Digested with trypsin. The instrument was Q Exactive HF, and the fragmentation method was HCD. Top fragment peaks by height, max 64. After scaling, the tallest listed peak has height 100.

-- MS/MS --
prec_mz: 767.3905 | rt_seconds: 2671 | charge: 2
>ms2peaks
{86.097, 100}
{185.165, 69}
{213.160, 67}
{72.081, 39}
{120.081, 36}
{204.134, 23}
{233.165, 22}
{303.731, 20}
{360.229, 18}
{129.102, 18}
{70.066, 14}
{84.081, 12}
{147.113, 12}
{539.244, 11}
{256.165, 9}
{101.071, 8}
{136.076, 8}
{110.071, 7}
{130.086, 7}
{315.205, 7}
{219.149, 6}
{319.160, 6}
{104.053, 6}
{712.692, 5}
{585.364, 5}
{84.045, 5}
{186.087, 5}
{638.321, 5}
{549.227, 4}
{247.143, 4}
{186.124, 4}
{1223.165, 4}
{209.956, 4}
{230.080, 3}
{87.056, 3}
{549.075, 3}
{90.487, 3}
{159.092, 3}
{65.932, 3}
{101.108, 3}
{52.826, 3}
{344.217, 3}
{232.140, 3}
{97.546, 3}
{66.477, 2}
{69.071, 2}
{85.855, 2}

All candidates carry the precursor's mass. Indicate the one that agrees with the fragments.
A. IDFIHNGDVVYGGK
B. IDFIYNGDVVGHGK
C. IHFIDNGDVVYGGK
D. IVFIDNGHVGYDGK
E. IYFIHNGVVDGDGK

D fits best.

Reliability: 0.99
Assigned peaks:
86.10 imm. L/I
185.17 a2
213.16 b2
72.08 imm. V
120.08 imm. F
204.13 y2
360.23 b3
129.10 y1-H2O
84.08 imm. K-NH3
147.11 y1
539.24 y5
136.08 imm. Y
110.07 imm. H
130.09 y1-NH3
219.15 internal-VF-CO
319.16 y3
638.32 y6
247.14 internal-VF
186.12 y2-H2O
87.06 imm. N
101.11 imm. K